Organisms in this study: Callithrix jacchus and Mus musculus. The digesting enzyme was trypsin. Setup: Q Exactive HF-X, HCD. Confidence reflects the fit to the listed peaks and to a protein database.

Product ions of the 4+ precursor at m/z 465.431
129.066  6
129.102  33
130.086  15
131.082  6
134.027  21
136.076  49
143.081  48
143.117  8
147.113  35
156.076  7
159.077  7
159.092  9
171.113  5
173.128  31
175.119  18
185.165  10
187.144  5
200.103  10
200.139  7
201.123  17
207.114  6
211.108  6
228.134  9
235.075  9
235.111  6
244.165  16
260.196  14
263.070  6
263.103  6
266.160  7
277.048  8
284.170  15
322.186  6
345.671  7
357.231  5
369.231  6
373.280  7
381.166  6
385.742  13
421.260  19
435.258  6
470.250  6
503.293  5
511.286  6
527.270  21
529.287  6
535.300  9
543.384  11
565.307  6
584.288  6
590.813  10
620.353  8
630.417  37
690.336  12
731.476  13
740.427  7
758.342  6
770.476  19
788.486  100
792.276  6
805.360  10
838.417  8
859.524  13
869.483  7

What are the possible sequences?
1) C(cm)ERDTETC(cm)DYGWHK: firm

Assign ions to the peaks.
| m/z | ion |
|---|---|
| 129.102 | y1-H2O |
| 130.086 | y1-NH3 |
| 134.027 | a1 |
| 136.076 | imm Y |
| 147.113 | y1 |
| 159.092 | imm W |
| 263.070 | a2 |
| 266.160 | y2-H2O |
| 284.170 | y2 |
| 345.671 | y5++ |
| 381.166 | internal-GWH |
| 470.250 | y3 |
| 527.270 | y4 |
| 690.336 | y5 |
| 792.276 | b6 |
| 805.360 | y6 |

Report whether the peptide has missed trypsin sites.
The peptide has 1, after R3.

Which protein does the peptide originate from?
Versican core protein (VCAN, F7ECL4, Callithrix jacchus), residues 3165 to 3178.